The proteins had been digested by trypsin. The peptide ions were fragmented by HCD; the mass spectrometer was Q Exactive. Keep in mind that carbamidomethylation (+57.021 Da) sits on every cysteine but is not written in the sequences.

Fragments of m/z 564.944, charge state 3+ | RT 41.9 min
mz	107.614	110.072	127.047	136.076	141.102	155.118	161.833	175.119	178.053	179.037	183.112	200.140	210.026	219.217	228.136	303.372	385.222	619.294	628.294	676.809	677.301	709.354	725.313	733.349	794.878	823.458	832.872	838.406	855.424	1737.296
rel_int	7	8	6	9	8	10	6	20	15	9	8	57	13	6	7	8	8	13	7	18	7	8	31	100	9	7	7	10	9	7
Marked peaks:
136.076  Y immonium
175.119  y1
200.140  a2
228.136  b2
385.222  int(LDR)
619.294  y9(2+)
676.809  y10(2+)
709.354  b6-NH3
725.313  y5
733.349  y11(2+)
838.406  y6
855.424  b7
Peptide candidates:
1. NILDRNEIEEYER (99%)
Chemical formula: C71H113N21O27
Calculated monoisotopic mass: 1691.8115 Da
Share of listed intensity explained: 66%
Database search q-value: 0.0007
Observed mass: 1691.810 Da